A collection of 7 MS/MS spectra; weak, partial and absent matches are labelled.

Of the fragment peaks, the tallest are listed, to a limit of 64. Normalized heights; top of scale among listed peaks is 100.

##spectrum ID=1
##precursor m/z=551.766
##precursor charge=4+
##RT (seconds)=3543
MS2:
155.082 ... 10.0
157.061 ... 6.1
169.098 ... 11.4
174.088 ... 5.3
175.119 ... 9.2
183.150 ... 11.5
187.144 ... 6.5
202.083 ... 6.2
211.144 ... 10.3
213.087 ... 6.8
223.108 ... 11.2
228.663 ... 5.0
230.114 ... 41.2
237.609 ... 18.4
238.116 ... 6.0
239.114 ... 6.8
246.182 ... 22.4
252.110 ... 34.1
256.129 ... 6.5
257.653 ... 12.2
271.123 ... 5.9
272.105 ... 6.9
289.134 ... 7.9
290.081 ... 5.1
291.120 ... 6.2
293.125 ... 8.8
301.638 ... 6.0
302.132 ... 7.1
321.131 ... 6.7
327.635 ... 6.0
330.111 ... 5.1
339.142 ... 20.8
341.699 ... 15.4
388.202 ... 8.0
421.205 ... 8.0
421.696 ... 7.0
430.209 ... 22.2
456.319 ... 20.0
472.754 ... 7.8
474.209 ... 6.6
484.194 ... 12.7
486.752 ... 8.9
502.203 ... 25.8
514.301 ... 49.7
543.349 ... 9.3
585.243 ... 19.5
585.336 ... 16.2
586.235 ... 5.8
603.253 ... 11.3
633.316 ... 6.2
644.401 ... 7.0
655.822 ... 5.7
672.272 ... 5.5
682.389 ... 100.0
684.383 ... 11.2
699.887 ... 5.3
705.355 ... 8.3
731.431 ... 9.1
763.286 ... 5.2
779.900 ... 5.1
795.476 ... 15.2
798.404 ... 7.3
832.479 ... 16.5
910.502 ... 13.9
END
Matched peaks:
ion	m/z
y2 +VK	246.18
y4 +PI	456.32
y4++	228.66
y5 +S	543.35
y6 +T	644.40
y7 +S	731.43
y8 +T	832.48
b2 +HN	252.11
b3 +S	339.14
b4 +Y	502.20
b5 +T	603.25
b5++	302.13
b6 +C(cam)	763.29
b3-H2O	321.13
b4-H2O	484.19
b5-H2O	585.24
b5-H2O++	293.13
a4	474.21
Call: HNSYTC(cam)EATHK(carb)TSTSPIVK
Chance of being right: 0.85
Next best: anything else, probability 0.15

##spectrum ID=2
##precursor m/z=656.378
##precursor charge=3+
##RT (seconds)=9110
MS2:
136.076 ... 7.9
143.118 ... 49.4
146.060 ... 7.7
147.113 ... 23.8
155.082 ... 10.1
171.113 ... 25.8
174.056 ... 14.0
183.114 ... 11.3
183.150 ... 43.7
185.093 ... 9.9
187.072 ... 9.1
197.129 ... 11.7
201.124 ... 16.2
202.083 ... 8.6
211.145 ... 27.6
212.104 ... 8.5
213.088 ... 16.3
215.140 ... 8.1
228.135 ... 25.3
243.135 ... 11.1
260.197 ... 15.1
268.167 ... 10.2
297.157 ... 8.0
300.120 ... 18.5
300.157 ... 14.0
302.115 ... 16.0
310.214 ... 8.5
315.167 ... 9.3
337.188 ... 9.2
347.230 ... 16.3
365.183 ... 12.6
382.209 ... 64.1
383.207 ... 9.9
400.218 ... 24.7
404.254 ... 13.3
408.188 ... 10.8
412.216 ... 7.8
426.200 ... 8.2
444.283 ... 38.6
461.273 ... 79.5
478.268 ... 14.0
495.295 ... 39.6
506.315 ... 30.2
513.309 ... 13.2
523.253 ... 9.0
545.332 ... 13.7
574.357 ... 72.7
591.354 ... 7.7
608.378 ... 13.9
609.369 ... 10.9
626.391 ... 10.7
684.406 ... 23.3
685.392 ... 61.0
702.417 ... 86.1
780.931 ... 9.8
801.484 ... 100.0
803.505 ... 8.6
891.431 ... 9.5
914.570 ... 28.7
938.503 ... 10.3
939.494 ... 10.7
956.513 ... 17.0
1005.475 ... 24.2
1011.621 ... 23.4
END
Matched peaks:
ion	m/z
y1 +K	147.11
y2 +L	260.20
y3 +S	347.23
y4 +G	404.25
y5 +G	461.27
y6 +L	574.36
y7 +Q	702.42
y8 +V	801.48
y9 +L	914.57
y10 +P	1011.62
y10++	506.32
b3 +EVK(carb)	400.22
b4 +L	513.31
b5 +L	626.39
b9	956.51
y7-H2O	684.41
y7-NH3	685.39
b3-H2O	382.21
b4-H2O	495.30
b5-H2O	608.38
b9-H2O	938.50
a2	201.12
internal LG-CO	143.12
internal GP	155.08
internal LG	171.11
internal PL-CO	183.15
internal SGG	202.08
internal PL	211.15
internal GGP	212.10
internal LE-CO	215.14
internal VQ	228.14
internal LE	243.14
internal GPL	268.17
internal PLV	310.21
internal LGGS	315.17
Call: EVK(carb)LLESGGPLVQLGGSLK
Chance of being right: 0.85
Next best: (carb)-EVKLLESGGPLVQLGGSLK, probability 0.05

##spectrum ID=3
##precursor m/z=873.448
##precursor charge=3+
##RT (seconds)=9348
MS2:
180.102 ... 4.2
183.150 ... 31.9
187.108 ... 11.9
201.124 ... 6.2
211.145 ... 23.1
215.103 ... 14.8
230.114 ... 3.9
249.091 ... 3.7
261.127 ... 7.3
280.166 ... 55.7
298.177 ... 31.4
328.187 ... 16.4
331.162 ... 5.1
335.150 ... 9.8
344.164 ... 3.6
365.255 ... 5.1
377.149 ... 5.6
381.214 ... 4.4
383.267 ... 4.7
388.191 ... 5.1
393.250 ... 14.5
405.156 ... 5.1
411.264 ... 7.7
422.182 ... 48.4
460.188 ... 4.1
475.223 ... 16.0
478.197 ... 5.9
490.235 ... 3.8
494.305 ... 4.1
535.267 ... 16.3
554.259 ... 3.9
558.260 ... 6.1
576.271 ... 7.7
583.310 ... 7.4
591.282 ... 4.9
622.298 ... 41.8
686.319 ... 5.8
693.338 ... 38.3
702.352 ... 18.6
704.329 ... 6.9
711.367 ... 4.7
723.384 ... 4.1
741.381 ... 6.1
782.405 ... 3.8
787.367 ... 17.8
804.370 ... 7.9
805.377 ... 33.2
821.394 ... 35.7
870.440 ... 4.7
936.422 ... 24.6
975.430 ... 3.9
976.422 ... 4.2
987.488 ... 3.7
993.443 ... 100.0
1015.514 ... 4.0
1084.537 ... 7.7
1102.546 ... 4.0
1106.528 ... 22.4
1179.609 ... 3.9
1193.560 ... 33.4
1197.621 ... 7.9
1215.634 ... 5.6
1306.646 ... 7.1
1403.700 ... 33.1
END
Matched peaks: none made
Call: unidentified

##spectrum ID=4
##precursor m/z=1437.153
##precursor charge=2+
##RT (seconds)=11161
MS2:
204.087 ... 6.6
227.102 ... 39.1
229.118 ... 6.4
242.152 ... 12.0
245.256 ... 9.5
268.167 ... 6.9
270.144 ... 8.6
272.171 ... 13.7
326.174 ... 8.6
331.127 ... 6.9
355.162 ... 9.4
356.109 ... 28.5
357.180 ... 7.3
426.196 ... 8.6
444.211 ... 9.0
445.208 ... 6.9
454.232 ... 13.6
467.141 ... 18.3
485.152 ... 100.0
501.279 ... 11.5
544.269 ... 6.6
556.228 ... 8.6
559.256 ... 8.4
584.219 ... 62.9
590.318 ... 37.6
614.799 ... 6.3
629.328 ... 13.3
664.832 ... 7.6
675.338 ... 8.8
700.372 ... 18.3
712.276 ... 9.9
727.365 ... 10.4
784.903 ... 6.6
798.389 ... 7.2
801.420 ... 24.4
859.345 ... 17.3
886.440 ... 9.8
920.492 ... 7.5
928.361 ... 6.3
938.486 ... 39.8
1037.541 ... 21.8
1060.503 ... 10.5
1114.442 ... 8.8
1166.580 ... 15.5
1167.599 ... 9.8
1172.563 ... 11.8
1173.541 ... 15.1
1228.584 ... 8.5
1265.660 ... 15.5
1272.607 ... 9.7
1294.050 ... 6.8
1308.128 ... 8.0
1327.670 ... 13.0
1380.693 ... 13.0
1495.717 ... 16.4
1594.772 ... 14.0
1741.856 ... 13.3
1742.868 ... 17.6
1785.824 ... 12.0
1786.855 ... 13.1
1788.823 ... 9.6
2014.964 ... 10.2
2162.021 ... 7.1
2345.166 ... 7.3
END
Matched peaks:
ion	m/z
y2 +PR	272.17
y4 +TQ	501.28
y5 +Q	629.33
y6 +A	700.37
y7 +T	801.42
y8 +H	938.49
y9 +V	1037.54
y10 +E	1166.58
y11 +V	1265.66
y12 +D	1380.69
y13 +D	1495.72
y14 +V	1594.77
y15 +F	1741.86
y17 +SW	2014.96
y18 +F	2162.02
y22++	1308.13
b3 +(fo)-DDP	356.11
b4 +E	485.15
b5 +V	584.22
b6 +Q	712.28
b7 +F	859.35
b4-H2O	467.14
b8-H2O	928.36
b9-H2O	1114.44
a5	556.23
internal PE	227.10
internal EV	229.12
internal PEVQ	454.23
y15 isotope	1742.87
Call: (fo)-DDPEVQFSWFVDDVEVHTAQTQPR
Chance of being right: 0.90

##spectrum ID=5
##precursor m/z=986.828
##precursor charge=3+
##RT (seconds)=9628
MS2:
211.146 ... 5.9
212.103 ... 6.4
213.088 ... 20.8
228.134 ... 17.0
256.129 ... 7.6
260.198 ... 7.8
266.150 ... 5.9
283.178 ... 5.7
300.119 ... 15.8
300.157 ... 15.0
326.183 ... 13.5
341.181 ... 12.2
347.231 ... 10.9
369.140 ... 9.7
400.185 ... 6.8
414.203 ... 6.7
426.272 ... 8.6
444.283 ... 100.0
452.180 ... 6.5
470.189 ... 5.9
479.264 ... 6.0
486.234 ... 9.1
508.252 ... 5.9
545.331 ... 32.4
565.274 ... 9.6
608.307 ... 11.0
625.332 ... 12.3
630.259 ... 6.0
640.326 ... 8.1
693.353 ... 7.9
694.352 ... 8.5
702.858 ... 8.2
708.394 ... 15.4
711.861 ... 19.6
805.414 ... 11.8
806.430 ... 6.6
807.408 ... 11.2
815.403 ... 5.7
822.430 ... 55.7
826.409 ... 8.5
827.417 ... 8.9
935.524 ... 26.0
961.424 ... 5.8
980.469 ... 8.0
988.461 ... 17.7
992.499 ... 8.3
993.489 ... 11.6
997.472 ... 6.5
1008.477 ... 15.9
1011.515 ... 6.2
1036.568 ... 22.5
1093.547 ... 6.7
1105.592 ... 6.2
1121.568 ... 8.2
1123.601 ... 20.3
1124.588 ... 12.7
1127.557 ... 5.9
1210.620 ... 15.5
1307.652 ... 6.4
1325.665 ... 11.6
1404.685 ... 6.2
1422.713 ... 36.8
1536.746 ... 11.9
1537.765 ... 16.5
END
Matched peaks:
ion	m/z
y2 +LK	260.20
y3 +S	347.23
y4 +P	444.28
y5 +T	545.33
y6 +Y	708.39
y7 +N	822.43
y8 +I	935.52
y9 +T	1036.57
y11 +SS	1210.62
y12 +D	1325.67
y14 +NP	1536.75
b10	1123.60
b13 +GEI	1422.71
b13++	711.86
y4-H2O	426.27
y7-NH3	805.41
y12-H2O	1307.65
y13-H2O	1404.69
b5-NH3	508.25
b6-NH3	565.27
b8-H2O	806.43
b8-NH3	807.41
b9-H2O	992.50
b9-NH3	993.49
b10-H2O	1105.59
b13-H2O++	702.86
internal NP	212.10
internal PD	213.09
internal IN	228.13
internal PDS	300.12
internal GLE	300.16
internal PGK(carb)	326.18
internal GLEW	486.23
internal PGK(carb)GLE	625.33
Call: QAPGK(carb)GLEWIGEINPDSSTINYTPSLK
Chance of being right: 0.40
Next best: anything else, probability 0.60

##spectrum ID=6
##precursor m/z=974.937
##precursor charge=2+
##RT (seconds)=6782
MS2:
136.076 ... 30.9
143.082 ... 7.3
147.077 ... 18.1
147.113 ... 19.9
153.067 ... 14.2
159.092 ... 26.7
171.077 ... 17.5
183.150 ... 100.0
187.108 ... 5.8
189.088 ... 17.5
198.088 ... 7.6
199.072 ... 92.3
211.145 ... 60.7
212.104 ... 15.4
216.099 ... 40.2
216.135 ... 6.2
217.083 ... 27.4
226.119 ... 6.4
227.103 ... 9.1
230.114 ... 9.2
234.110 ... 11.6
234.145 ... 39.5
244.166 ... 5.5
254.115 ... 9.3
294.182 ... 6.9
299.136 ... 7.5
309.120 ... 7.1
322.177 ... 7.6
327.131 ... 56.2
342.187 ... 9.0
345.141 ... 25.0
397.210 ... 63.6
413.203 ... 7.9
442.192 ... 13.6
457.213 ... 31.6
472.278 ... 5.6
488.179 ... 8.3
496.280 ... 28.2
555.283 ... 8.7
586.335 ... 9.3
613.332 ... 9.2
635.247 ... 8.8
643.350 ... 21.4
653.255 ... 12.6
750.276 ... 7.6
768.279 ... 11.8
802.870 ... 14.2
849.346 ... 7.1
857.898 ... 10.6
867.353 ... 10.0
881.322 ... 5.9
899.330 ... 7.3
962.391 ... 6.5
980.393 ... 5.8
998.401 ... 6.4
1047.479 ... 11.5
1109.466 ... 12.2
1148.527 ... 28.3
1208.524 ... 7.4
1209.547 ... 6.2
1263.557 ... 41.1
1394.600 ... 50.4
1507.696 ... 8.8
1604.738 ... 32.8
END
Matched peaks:
ion	m/z
y1 +K	147.11
y2 +S	234.15
y3 +Y	397.21
y4 +V	496.28
y5 +F	643.35
b2 +NT	216.10
b3 +Q(-nh3)	327.13
y2-H2O	216.14
y9-H2O	1047.48
y10-H2O	1148.53
y11-H2O	1263.56
y12-H2O	1394.60
y13-H2O	1507.70
y14-H2O	1604.74
y14-H2O++	802.87
b2-H2O	198.09
b2-NH3	199.07
b3-H2O	309.12
b8-NH3	867.35
a3	299.14
internal PI-CO	183.15
internal DT-CO	189.09
internal PI	211.15
internal DT	217.08
internal Q(-nh3)PI	322.18
internal PIM	342.19
internal PIMD	457.21
imm Y	136.08
Call: NTQ(-nh3)PIMDTDGSYFVYSK
Chance of being right: 0.40
Next best: anything else, probability 0.60

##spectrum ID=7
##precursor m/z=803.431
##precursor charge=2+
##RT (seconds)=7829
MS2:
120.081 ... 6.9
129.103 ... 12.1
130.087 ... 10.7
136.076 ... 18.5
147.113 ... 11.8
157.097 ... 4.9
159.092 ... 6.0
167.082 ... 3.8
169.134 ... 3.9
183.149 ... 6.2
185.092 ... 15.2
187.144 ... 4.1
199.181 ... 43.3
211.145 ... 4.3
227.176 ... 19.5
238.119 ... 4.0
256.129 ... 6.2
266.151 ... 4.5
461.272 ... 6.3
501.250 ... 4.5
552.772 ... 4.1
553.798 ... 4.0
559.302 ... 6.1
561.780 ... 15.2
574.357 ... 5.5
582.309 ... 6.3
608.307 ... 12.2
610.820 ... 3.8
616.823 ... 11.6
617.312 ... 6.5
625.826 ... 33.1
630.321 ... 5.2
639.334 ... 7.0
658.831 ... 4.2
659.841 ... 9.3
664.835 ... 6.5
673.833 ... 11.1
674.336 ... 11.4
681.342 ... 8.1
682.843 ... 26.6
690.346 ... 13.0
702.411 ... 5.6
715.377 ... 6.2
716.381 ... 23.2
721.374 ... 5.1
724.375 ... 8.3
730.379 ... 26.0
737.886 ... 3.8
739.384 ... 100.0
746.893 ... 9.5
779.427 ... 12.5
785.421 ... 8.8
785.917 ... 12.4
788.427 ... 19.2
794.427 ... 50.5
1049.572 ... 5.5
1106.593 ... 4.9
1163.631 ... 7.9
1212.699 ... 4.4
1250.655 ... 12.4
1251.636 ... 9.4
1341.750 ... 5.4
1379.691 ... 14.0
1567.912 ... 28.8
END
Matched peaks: none made
Call: unassigned

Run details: The peptides come from proteins digested with trypsin. These are HCD spectra acquired on Q Exactive HF.